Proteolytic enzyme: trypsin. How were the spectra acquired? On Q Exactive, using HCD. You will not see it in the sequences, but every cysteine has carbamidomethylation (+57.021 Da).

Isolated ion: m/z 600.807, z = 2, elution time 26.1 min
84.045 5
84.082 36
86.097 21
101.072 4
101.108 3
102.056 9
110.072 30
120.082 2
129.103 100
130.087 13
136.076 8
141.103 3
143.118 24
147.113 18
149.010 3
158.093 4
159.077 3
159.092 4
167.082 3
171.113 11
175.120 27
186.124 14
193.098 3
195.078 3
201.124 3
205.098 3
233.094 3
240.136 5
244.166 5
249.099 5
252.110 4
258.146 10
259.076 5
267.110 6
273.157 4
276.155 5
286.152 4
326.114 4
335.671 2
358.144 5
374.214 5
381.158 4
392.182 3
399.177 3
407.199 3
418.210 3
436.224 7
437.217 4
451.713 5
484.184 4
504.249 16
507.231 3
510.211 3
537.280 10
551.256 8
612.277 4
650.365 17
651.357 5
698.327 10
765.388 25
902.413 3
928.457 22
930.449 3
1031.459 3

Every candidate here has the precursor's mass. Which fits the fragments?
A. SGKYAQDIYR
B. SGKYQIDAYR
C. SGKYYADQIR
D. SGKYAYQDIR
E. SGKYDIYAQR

SGKYDIYAQR, option E.

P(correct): 0.99
Peak assignments:
imm. K-NH3: 84.082
y1: 175.120
y6: 765.388
y7: 928.457
imm. L/I: 86.097
y5: 650.365
y4: 537.280
imm. Y: 136.076
b4: 436.224
imm. Q-NH3: 84.045
y3: 374.214
b3: 273.157
y1-NH3: 158.093
y2-NH3: 286.152
imm. Q: 101.072
b4-H2O: 418.210
imm. K: 101.108
int YDI: 392.182
Probable second peptide in the scan: AVEHNFPMEK, 2+, precursor 601.29. Ions: y1 147.113, b2 171.113, y2 276.155, y3 407.199, b4 437.217, y4 504.249, b5 551.256, b6 698.327, y8 1031.459